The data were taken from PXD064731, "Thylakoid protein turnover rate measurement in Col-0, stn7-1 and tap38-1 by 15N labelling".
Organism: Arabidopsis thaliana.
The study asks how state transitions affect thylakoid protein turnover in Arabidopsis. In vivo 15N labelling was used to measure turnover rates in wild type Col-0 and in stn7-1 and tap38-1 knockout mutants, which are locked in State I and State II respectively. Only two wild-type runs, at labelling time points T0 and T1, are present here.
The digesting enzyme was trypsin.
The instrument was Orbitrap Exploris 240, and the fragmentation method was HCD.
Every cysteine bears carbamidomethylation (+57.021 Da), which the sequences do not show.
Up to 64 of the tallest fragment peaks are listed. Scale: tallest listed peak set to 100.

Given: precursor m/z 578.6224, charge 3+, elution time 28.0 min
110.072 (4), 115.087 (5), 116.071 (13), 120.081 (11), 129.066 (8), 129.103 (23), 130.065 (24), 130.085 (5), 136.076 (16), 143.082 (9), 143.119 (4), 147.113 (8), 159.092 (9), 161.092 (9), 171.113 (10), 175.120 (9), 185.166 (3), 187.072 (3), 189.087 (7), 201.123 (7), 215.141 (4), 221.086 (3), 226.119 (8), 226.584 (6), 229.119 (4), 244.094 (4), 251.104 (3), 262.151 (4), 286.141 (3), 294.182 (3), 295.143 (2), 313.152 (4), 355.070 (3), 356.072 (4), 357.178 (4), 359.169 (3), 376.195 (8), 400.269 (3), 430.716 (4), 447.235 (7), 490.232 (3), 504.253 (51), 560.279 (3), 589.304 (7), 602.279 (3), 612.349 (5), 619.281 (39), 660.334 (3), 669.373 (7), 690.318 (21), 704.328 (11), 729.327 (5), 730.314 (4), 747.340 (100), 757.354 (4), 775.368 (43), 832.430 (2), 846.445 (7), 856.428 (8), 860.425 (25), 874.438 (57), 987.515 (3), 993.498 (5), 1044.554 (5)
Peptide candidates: {"KTMEVDAVIGADGANSR": "secure, 99%"}
Modified residues: none
Monoisotopic mass: 1732.8414 Da
Bond coverage: 13 of 16
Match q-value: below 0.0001
Taxon: Arabidopsis thaliana
Observed mass: 1732.845 Da
Interpreted peaks:
int. GA 129.066
int. AV-CO 143.119
int. AV 171.113
y1 175.120
int. DA 187.072
int. EV-CO 201.123
int. EV 229.119
int. GAD 244.094
y2 262.151
int. VDA 286.141
int. IGAD 357.178
y3-NH3 359.169
y3 376.195
y9^2 430.716
y4 447.235
b4 490.232
y5 504.253
b5 589.304
y6 619.281
y7 690.318
b6 704.328
y8-H2O 729.327
y8-NH3 730.314
y8 747.340
b7-H2O 757.354
b7 775.368
a8 846.445
b8-H2O 856.428
y9 860.425
b8 874.438
b9 987.515